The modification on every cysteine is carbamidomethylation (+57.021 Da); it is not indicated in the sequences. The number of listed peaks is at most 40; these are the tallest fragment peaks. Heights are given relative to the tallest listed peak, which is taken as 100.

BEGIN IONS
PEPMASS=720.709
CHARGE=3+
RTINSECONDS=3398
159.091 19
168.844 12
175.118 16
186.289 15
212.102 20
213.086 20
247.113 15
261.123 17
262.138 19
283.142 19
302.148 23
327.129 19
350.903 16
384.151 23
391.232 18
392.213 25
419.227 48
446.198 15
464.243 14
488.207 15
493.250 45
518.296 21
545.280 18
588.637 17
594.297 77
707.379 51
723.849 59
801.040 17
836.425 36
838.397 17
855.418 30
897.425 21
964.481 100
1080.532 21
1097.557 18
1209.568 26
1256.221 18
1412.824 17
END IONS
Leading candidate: FTAVVPVPNDGVGAEITFNGR
P(correct): 99%
Modified residues: none | Monoisotopic mass: 2159.1011 Da | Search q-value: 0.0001 | Organism: Mycolicibacterium smegmatis
Fragment annotation: 175.118 y1 | 212.102 internal PN | 302.148 b3-H2O | 327.129 internal PND | 384.151 internal PNDG | 391.232 a4 | 419.227 b4 | 493.250 y4 | 518.296 b5 | 594.297 y5 | 707.379 y6 | 723.849 y14 2+ | 836.425 y7 | 964.481 y9 | 1080.532 b11-NH3 | 1097.557 b11

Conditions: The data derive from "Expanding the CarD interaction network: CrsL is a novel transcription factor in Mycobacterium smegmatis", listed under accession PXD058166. The sample was taken from Mycolicibacterium smegmatis. Conditions of this sample: material: cells; genotype: ApeB-FLAG; treatment: anhydrotetracycline induction; dose: 10 ng/mL anhydrotetracycline; time: stationary phase (24 h); medium: Middlebrook 7H9 with 0.2% glycerol and 0.05% Tween 80; extract: anti-FLAG immunoprecipitation eluate. The peptides come from proteins digested with trypsin. Which instrument and fragmentation? Orbitrap Fusion Lumos and HCD.